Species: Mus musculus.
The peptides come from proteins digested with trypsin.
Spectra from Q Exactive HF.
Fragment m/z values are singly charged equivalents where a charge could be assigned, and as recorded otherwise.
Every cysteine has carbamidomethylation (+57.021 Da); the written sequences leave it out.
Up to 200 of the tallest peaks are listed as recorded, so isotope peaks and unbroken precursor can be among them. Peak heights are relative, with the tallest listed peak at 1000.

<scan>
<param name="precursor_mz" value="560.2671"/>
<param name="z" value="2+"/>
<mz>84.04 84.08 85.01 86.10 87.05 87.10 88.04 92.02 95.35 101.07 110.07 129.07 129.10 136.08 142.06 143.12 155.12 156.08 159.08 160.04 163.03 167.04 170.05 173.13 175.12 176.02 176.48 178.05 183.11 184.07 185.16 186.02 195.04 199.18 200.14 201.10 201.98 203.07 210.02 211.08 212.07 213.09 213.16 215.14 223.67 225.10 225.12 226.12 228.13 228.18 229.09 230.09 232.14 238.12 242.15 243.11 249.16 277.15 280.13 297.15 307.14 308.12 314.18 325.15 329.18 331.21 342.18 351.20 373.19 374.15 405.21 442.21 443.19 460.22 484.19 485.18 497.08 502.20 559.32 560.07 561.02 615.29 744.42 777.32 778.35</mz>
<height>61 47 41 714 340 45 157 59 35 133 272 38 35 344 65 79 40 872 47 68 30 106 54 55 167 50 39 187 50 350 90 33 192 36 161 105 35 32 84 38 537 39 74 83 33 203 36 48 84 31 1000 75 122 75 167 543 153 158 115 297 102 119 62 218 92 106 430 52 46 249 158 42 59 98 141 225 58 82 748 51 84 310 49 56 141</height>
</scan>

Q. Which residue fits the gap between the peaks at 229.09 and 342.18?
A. The gap amounts to 113.09; the matching residue is leucine or isoleucine (L/I) at residue mass 113.08.

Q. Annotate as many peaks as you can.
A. 156.08 is y1; 243.11 is y2; 374.15 is y3; 502.20 is y4; 615.29 is y5; 778.35 is y6; 229.09 is b2; 342.18 is b3; 225.10 is y2-18; 484.19 is y4-18; 485.18 is y4-17; 211.08 is b2-18; 212.07 is b2-17; 325.15 is b3-17; 87.05 is a1; 201.10 is a2; 314.18 is a3; 200.14 is int(NL-28); 228.13 is int(NL); 242.15 is int(LQ); 249.16 is int(LY-28); 277.15 is int(LY); 373.19 is int(LQM); 405.21 is int(YLQ); 84.04 is Q-17 immonium; 86.10 is L/I immonium; 101.07 is Q immonium; 110.07 is H immonium; 136.08 is Y immonium; 87.10 is L/I immonium iso1; 230.09 is b2 iso1

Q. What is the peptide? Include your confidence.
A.
* NNLYLQMSH (prob. 0.99)

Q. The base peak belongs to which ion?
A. At m/z 229.09: b2, corresponding to the first 2 residues (NN), charge 1+.

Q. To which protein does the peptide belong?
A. Immunoglobulin heavy variable 5-4 (Ighv5-4, A0A075B5P9), residues 96 to 104 (shared; other genes: 4).

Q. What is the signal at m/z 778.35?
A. The ion observed at m/z 778.35 is y6. It represents the last 6 residues (YLQMSH), charge 1+.

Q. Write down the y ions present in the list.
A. y1, y2, y3, y4, y5 and y6.